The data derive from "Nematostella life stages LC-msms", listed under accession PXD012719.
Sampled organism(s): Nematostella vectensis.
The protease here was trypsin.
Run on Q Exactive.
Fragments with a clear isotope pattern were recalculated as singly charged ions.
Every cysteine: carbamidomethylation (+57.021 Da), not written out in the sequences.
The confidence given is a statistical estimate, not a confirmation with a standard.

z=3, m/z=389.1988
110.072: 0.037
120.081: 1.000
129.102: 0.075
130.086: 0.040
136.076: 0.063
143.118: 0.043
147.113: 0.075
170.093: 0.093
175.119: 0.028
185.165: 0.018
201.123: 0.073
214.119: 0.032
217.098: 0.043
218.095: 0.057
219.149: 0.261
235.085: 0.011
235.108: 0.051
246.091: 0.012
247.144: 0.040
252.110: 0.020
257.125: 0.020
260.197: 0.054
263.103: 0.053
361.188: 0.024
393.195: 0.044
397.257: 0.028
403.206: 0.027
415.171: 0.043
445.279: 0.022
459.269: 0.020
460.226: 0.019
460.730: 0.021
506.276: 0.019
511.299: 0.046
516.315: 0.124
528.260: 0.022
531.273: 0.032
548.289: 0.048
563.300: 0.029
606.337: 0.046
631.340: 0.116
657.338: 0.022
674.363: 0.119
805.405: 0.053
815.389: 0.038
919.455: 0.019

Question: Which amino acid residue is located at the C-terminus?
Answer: K = lysine.

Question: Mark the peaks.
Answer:
y1 +K: 147.113
y2 +I: 260.197
y3 +H: 397.257
y4 +N: 511.299
y5 +Y: 674.363
y6 +M: 805.405
y6++: 403.206
y7 +N: 919.455
y7++: 460.226
b2 +FV: 247.144
b3 +N: 361.188
y1-H2O: 129.102
y1-NH3: 130.086
y5-NH3: 657.338
a2: 219.149
int(VN): 214.119
int(NM-CO): 218.095
int(NM): 246.091
int(NH): 252.110
int(YNH): 415.171
int(YNHI): 528.260
Imm-H: 110.072
Imm-F: 120.081
Imm-Y: 136.076
y7++ M+1: 460.730

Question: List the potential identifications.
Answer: FVNMYNHIK, confident

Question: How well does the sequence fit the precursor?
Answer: m/z calculated: 389.1989. Resulting error: -0.4 ppm.